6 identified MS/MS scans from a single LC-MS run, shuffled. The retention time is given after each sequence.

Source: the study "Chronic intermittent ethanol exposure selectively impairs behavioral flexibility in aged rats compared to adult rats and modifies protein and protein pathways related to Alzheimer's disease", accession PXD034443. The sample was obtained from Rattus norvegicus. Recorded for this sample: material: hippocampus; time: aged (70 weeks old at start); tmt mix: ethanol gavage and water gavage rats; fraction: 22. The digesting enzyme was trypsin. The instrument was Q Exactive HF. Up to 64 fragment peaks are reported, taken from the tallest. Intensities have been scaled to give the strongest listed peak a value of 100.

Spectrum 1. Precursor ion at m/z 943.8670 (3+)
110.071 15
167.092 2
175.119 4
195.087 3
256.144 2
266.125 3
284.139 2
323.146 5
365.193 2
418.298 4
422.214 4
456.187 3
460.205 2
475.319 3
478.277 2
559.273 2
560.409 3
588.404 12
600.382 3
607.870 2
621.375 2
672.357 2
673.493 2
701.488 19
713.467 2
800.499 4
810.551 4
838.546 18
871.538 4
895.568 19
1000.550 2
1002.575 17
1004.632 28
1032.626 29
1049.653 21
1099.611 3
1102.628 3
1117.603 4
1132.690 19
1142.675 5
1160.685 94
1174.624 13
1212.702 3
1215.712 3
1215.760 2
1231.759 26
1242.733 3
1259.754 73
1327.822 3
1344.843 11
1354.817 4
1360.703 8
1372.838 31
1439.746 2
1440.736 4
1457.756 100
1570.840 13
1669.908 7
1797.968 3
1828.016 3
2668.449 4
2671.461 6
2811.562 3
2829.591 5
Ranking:
1. [+304.2071]-IGLIHGHQVIPWGDMASLALLQR (prob. 0.99)
Explained peaks: 110.071 Imm-H; 167.092 int. HG-CO; 175.119 y(1); 195.087 int. HG; 256.144 int. PW-CO; 266.125 int. HQ; 284.139 int. PW; 323.146 int. GHQ; 365.193 int. HQV; 418.298 b(1); 422.214 int. GHQV; 456.187 int. PWGD; 460.205 int. HGHQ; 475.319 b(2); 478.277 int. HQVI; 560.409 a(3); 588.404 b(3); 600.382 y(5); 621.375 b(9)-H2O++; 673.493 a(4); 701.488 b(4); 713.467 y(6); 800.499 y(7); 810.551 a(5); 838.546 b(5); 871.538 y(8); 895.568 b(6); 1002.575 y(9); 1004.632 a(7); 1032.626 b(7); 1117.603 y(10); 1132.690 a(8); 1142.675 b(8)-H2O; 1160.685 b(8); 1174.624 y(11); 1231.759 a(9); 1242.733 b(9)-NH3; 1259.754 b(9); 1344.843 a(10); 1354.817 b(10)-H2O; 1360.703 y(12); 1372.838 b(10); 1439.746 y(13)-H2O; 1440.736 y(13)-NH3; 1457.756 y(13); 1570.840 y(14); 1669.908 y(15); 1797.968 y(16); 1828.016 b(14); 2829.591 precursor
tR = 89.0 min

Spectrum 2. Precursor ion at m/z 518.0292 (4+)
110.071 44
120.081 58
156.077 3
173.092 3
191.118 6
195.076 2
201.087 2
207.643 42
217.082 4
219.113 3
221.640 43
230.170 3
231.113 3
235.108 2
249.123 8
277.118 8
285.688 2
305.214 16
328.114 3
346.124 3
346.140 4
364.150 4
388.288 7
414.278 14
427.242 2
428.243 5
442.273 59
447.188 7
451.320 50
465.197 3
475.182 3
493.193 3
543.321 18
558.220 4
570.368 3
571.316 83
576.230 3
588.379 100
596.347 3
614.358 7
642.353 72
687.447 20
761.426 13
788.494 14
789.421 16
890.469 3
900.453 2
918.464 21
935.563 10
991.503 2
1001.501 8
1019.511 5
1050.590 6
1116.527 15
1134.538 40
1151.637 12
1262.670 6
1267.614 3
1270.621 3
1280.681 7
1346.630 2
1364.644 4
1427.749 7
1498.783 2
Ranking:
1. [+304.2071]-HEAFETDFTVHK[+304.2071] (prob. 0.99)
Explained peaks: 110.071 Imm-H; 120.081 Imm-F; 173.092 int. EA-CO; 191.118 int. AF-CO; 201.087 int. EA; 217.082 int. TD; 219.113 int. AF; 221.640 b(1)++; 231.113 int. FT-H2O; 249.123 int. FT; 277.118 int. FE; 305.214 tag ion; 328.114 int. ETD-H2O; 346.124 int. ETD; 346.140 int. TDF-H2O; 364.150 int. TDF; 414.278 a(1); 442.273 b(1); 451.320 y(1); 465.197 int. TDFT; 493.193 int. FETD; 543.321 a(2); 570.368 y(2)-H2O; 571.316 b(2); 588.379 y(2); 614.358 a(3); 642.353 b(3); 687.447 y(3); 761.426 a(4); 788.494 y(4); 789.421 b(4); 890.469 a(5); 900.453 b(5)-H2O; 918.464 b(5); 935.563 y(5); 1001.501 b(6)-H2O; 1019.511 b(6); 1050.590 y(6); 1116.527 b(7)-H2O; 1134.538 b(7); 1151.637 y(7); 1262.670 y(8)-H2O; 1280.681 y(8); 1364.644 b(9)-H2O; 1427.749 y(9); 1498.783 y(10)
tR = 47.5 min

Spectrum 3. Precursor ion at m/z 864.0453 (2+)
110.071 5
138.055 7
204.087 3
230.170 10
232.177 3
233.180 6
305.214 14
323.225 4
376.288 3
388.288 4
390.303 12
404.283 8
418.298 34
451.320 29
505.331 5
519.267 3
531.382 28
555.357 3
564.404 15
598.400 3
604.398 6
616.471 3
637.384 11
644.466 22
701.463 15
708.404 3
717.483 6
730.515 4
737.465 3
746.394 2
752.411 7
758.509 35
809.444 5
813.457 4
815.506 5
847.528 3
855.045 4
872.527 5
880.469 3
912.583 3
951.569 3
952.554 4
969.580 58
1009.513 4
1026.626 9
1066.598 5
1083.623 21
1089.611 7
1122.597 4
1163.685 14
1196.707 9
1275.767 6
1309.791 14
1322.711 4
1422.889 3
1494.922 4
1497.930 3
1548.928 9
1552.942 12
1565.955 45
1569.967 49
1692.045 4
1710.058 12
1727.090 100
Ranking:
1. [+304.2071]-ILINPGNHLK[+304.2071] (prob. 0.99)
Explained peaks: 110.071 Imm-H; 305.214 tag ion; 390.303 a(1); 418.298 b(1); 451.320 y(1); 519.267 int. PGNHL; 531.382 b(2); 564.404 y(2); 616.471 a(3); 644.466 b(3); 701.463 y(3); 730.515 a(4); 758.509 b(4); 815.506 y(4); 855.045 precursor-H2O++; 872.527 y(5); 912.583 b(6); 952.554 y(6)-NH3; 969.580 y(6); 1026.626 b(7); 1066.598 y(7)-NH3; 1083.623 y(7); 1163.685 b(8); 1196.707 y(8); 1309.791 y(9); 1727.090 precursor
tR = 57.5 min

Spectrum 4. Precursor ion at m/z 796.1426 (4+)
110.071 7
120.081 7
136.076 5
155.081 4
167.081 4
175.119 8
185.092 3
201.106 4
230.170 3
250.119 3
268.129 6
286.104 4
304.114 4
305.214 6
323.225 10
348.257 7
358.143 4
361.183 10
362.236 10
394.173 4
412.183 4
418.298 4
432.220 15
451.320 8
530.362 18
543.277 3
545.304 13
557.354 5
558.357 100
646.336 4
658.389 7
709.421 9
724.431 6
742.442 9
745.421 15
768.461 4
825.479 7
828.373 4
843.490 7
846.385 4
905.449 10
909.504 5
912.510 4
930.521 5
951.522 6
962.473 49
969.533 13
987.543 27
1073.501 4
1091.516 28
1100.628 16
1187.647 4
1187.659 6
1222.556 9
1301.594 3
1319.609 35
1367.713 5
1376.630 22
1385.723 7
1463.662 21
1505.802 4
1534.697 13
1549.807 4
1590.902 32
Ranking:
1. [+304.2071]-GPVPSTSGISSEMLASGPMEGC[+57.0215]SLLAGER (prob. 0.99)
Explained peaks: 155.081 int. GP; 167.081 int. PS-H2O; 175.119 y(1); 185.092 int. PS; 286.104 int. SSE-H2O; 304.114 int. SSE; 305.214 tag ion; 358.143 int. PME; 361.183 y(3); 362.236 b(1); 432.220 y(4); 530.362 a(3); 543.277 int. PSTSGI; 545.304 y(5); 558.357 b(3); 658.389 y(6); 724.431 b(5)-H2O; 742.442 b(5); 745.421 y(7); 825.479 b(6)-H2O; 843.490 b(6); 905.449 y(8); 912.510 b(7)-H2O; 930.521 b(7); 962.473 y(9); 969.533 b(8)-H2O; 987.543 b(8); 1073.501 y(10)-H2O; 1091.516 y(10); 1100.628 b(9); 1187.659 b(10); 1222.556 y(11); 1301.594 y(12)-H2O; 1319.609 y(12); 1376.630 y(13); 1385.723 b(12)-H2O; 1463.662 y(14); 1534.697 y(15)
tR = 88.3 min

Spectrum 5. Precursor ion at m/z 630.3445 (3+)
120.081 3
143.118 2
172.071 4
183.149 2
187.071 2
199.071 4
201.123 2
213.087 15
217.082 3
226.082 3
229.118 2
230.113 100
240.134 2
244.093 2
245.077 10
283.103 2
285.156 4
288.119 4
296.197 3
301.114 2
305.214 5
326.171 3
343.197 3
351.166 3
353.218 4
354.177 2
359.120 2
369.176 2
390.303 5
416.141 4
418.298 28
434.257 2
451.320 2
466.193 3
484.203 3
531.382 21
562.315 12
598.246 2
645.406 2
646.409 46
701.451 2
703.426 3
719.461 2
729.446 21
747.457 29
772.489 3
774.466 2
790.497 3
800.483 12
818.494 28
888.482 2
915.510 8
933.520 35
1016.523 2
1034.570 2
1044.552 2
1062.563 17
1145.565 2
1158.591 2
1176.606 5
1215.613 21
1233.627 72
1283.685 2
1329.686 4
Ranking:
1. [+304.2071]-ILDTADENGLLSLPN (prob. 0.99)
Explained peaks: 172.071 int. NG; 187.071 int. AD; 199.071 int. DT-H2O; 201.123 int. LS; 213.087 y(2)-NH3; 217.082 int. DT; 226.082 int. EN-H2O; 229.118 int. LD; 230.113 y(2); 244.093 int. EN; 245.077 int. DE; 283.103 int. ENG-H2O; 285.156 int. NGL; 288.119 int. DTA; 301.114 int. ENG; 305.214 tag ion; 326.171 y(3)-NH3; 343.197 y(3); 359.120 int. DEN; 390.303 a(1); 416.141 int. DENG; 418.298 b(1); 531.382 b(2); 646.409 b(3); 719.461 a(4); 729.446 b(4)-H2O; 747.457 b(4); 790.497 a(5); 800.483 b(5)-H2O; 818.494 b(5); 915.510 b(6)-H2O; 933.520 b(6); 1034.570 a(7); 1044.552 b(7)-H2O; 1062.563 b(7); 1158.591 b(8)-H2O; 1176.606 b(8); 1215.613 b(9)-H2O; 1233.627 b(9); 1329.686 b(10)-NH3
tR = 101.2 min

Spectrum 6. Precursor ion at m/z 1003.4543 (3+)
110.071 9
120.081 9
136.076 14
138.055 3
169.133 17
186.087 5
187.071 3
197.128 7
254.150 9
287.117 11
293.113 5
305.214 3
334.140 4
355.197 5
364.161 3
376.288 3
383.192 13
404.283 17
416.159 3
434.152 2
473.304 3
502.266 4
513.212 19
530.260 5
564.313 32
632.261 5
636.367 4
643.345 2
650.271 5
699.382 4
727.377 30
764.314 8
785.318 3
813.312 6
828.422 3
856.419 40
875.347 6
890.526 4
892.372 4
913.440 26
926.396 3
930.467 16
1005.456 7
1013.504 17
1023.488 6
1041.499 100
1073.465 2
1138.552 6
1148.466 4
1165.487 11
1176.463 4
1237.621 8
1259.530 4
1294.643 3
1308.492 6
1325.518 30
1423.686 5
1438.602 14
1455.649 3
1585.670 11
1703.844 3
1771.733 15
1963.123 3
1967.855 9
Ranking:
1. [+304.2071]-VC[+57.0215]YEGQPVGEFIC[+57.0215]C[+57.0215]LQNHPEHM (prob. 0.99)
Explained peaks: 110.071 Imm-H; 120.081 Imm-F; 136.076 Imm-Y; 169.133 int. PV-CO; 186.087 int. GQ; 187.071 int. EG; 197.128 int. PV; 254.150 int. PVG; 287.117 y(2); 293.113 int. YE; 305.214 tag ion; 334.140 int. GEF; 364.161 int. HPE; 376.288 a(1); 383.192 int. PVGE; 404.283 b(1); 416.159 y(3); 434.152 int. IC[+57.0215]C[+57.0215]; 513.212 y(4); 530.260 int. PVGEF; 564.313 b(2); 632.261 y(5)-H2O; 643.345 int. PVGEFI; 650.271 y(5); 699.382 a(3); 727.377 b(3); 764.314 y(6); 828.422 a(4); 856.419 b(4); 875.347 y(7)-NH3; 892.372 y(7); 913.440 b(5); 1005.456 y(8); 1013.504 a(6); 1023.488 b(6)-H2O; 1041.499 b(6); 1138.552 b(7); 1148.466 y(9)-NH3; 1165.487 y(9); 1237.621 b(8); 1294.643 b(9); 1308.492 y(10)-NH3; 1325.518 y(10); 1423.686 b(10); 1438.602 y(11); 1585.670 y(12); 1771.733 y(14); 1967.855 y(16)
tR = 79.9 min